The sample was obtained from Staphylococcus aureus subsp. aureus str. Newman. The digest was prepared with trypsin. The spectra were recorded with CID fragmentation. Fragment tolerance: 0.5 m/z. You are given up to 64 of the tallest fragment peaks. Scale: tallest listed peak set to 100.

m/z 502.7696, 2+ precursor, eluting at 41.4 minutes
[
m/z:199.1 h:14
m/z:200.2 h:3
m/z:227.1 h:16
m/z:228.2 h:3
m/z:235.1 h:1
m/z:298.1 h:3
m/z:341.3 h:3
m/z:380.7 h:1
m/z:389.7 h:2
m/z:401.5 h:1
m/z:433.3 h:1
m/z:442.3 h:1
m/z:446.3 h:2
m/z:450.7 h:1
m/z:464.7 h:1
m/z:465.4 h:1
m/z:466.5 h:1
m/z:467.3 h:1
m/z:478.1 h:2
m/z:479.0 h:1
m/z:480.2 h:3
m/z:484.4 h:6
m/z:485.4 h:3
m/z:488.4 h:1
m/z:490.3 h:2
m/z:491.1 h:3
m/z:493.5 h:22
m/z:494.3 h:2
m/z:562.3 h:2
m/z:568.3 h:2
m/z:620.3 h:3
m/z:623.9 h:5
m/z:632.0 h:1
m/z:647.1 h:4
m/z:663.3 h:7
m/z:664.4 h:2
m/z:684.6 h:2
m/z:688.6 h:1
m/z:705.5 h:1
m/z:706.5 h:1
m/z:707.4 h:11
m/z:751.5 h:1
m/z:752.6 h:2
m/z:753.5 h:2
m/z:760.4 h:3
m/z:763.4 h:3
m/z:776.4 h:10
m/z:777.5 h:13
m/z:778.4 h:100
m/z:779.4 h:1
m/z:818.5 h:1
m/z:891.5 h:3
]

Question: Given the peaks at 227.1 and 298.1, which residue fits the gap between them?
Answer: The difference is 71.0, which corresponds to alanine (A), residue mass 71.0.

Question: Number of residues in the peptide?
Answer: It contains 9 residues.

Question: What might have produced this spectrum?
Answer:
* IIASC[+57.0215]SFAK[+8.0142] (99%)

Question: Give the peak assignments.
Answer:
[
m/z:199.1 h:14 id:a2
m/z:200.2 h:3 id:?
m/z:227.1 h:16 id:b2
m/z:228.2 h:3 id:?
m/z:235.1 h:1 id:?
m/z:298.1 h:3 id:b3
m/z:341.3 h:3 id:?
m/z:380.7 h:1 id:?
m/z:389.7 h:2 id:y7 2+
m/z:401.5 h:1 id:?
m/z:433.3 h:1 id:?
m/z:442.3 h:1 id:?
m/z:446.3 h:2 id:?
m/z:450.7 h:1 id:?
m/z:464.7 h:1 id:?
m/z:465.4 h:1 id:?
m/z:466.5 h:1 id:?
m/z:467.3 h:1 id:?
m/z:478.1 h:2 id:?
m/z:479.0 h:1 id:?
m/z:480.2 h:3 id:?
m/z:484.4 h:6 id:?
m/z:485.4 h:3 id:?
m/z:488.4 h:1 id:?
m/z:490.3 h:2 id:?
m/z:491.1 h:3 id:?
m/z:493.5 h:22 id:parent-H2O 2+
m/z:494.3 h:2 id:?
m/z:562.3 h:2 id:?
m/z:568.3 h:2 id:?
m/z:620.3 h:3 id:y5
m/z:623.9 h:5 id:?
m/z:632.0 h:1 id:?
m/z:647.1 h:4 id:?
m/z:663.3 h:7 id:?
m/z:664.4 h:2 id:?
m/z:684.6 h:2 id:?
m/z:688.6 h:1 id:?
m/z:705.5 h:1 id:?
m/z:706.5 h:1 id:?
m/z:707.4 h:11 id:y6
m/z:751.5 h:1 id:?
m/z:752.6 h:2 id:?
m/z:753.5 h:2 id:?
m/z:760.4 h:3 id:y7-H2O
m/z:763.4 h:3 id:?
m/z:776.4 h:10 id:?
m/z:777.5 h:13 id:?
m/z:778.4 h:100 id:y7
m/z:779.4 h:1 id:?
m/z:818.5 h:1 id:?
m/z:891.5 h:3 id:y8
]